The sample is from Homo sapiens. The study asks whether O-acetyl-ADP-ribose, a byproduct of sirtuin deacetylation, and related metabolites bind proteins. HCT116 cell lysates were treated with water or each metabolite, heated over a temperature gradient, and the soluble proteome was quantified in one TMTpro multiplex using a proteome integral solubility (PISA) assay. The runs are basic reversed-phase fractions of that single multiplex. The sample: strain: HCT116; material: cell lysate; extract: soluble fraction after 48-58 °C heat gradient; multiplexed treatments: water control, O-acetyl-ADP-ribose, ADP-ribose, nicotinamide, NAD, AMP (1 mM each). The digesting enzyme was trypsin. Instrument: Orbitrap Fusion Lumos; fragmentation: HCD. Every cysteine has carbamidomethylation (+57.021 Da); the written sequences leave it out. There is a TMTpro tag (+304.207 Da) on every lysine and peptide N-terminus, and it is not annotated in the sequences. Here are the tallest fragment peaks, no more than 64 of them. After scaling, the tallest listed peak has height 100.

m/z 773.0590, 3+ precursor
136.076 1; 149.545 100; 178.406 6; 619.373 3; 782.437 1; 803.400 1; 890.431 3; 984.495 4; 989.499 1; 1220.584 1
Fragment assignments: y8 803.400, y9 890.431, y10 989.499, y13 1220.584, b3 619.373, b4 782.437, b6 984.495, Imm-Y 136.076
Top candidate: TNVYSDLGSSVSSSAGQTPR
Probability: 90%
Close rivals: none
Modifications: only the fixed ones | Formula: C90[13C]7H158N26[15N]2O37 | Monoisotopic mass: 2316.1518 Da | Explained intensity: 13% | Bond coverage: 7 of 19 | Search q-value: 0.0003 | From protein: Rab11 family-interacting protein 4 (RAB11FIP4, Q86YS3) | Organism: Homo sapiens | Neutral mass: 2316.155 Da